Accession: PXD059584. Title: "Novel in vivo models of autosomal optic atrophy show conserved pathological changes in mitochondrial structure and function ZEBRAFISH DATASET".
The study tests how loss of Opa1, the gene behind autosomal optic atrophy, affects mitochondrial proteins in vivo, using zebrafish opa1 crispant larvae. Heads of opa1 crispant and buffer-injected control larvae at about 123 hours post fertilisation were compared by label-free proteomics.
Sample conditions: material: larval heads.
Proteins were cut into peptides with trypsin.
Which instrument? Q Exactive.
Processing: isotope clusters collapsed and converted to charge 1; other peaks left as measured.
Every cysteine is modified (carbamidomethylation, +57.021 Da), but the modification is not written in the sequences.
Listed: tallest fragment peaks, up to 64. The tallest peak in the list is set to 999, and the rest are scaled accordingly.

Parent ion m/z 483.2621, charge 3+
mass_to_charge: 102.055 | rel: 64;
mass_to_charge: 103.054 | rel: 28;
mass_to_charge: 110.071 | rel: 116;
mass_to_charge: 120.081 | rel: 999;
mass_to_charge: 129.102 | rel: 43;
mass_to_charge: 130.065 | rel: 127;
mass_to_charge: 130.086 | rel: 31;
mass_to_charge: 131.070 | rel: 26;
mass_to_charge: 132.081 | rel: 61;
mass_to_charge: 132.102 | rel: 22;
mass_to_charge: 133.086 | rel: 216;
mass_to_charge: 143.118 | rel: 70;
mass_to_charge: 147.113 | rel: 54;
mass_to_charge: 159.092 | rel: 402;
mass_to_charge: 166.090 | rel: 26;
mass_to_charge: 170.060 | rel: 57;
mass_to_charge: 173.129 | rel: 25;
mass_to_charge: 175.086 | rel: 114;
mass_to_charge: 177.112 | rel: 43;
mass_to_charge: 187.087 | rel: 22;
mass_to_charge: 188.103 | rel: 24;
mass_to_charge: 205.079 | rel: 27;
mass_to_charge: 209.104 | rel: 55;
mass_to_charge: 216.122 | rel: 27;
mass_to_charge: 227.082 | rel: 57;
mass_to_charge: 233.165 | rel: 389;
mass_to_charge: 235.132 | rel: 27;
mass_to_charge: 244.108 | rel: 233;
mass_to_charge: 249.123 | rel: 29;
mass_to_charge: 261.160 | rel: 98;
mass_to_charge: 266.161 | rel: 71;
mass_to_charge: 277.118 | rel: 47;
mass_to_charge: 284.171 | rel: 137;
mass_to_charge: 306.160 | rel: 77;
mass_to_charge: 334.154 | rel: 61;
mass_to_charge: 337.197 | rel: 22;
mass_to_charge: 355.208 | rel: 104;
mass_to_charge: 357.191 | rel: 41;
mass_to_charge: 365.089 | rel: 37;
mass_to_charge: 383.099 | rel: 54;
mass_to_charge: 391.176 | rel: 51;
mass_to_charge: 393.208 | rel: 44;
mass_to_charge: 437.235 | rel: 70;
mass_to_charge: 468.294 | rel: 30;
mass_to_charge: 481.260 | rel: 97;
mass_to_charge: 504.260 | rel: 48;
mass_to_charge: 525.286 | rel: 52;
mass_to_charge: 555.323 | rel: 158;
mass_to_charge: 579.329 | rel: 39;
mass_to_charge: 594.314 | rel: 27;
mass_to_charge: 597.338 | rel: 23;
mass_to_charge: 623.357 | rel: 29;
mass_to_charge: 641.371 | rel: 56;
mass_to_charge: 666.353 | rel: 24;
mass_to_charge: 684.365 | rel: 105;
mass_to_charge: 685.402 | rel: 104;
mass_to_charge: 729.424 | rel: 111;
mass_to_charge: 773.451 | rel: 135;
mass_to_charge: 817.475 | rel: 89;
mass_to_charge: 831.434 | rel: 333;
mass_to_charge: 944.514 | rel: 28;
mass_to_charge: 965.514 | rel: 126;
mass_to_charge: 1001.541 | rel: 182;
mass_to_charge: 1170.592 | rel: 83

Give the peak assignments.
147.113 is y1 +K, 284.171 is y2 +H, 355.208 is y3 +A, 468.294 is y4 +L, 555.323 is y5 +S, 684.365 is y6 +E, 831.434 is y7 +F, 944.514 is y8 +I, 1001.541 is y9 +G, 594.314 is y10++ +W, 261.160 is b2 +LF, 504.260 is b4 +WG, 129.102 is y1-H2O, 130.086 is y1-NH3, 266.161 is y2-H2O, 337.197 is y3-H2O, 666.353 is y6-H2O, 1170.592 is y10-NH3, 233.165 is a2, 209.104 is internal-AH, 244.108 is internal-WG, 249.123 is internal-FE-CO, 277.118 is internal-FE, 306.160 is internal-FW-CO, 334.154 is internal-FW, 357.191 is internal-WGI, 391.176 is internal-FWG, 102.055 is immonium E, 110.071 is immonium H, 120.081 is immonium F, 159.092 is immonium W

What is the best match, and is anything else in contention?
* LFWGIFESLAHK (prob. 99%)